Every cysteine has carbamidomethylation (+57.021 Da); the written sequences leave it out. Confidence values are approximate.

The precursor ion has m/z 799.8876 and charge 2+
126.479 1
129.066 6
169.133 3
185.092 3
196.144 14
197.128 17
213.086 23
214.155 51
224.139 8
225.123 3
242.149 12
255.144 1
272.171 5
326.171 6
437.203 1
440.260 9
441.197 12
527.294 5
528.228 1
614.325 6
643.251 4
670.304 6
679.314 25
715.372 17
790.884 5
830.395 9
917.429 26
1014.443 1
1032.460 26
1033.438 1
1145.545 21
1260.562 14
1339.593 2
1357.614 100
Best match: QIPDLDSDTSSPAPR [0.99]
Elemental formula: C66H107N19O27
Calculated mass: 1597.7584 Da
Intensity explained: 90%
Backbone bonds with an ion: 11 of 14
Protein match: UBX domain-containing protein 1 (SMACR_03176, A0A8S8ZYP6)
Organism: Sordaria macrospora
Precursor neutral mass: 1597.761 Da
Peaks accounted for: SP internal 185.092 | PD internal 213.086 | a2 214.155 | b2-H2O 224.139 | b2-NH3 225.123 | b2 242.149 | y2-NH3 255.144 | y2 272.171 | IPD internal 326.171 | b4-NH3 437.203 | y4 440.260 | PDLD internal 441.197 | y5 527.294 | PDLDS internal 528.228 | y6 614.325 | PDLDSD internal 643.251 | y13-H2O(2+) 670.304 | y13(2+) 679.314 | y7 715.372 | p-H2O(2+) 790.884 | y8 830.395 | y9 917.429 | y10-H2O 1014.443 | y10 1032.460 | y11 1145.545 | y12 1260.562 | y13 1357.614

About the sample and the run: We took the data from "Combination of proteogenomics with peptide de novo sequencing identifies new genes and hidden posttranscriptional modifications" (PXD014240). The sample was obtained from Sordaria macrospora. Sample conditions: strain: R19027 (wild type); genotype: wild type; genome: PRJNA391581; material: mycelium; time: 7 days; medium: BMM liquid medium; method: trypsin digestion, pH 8. Proteins were proteolysed with trypsin.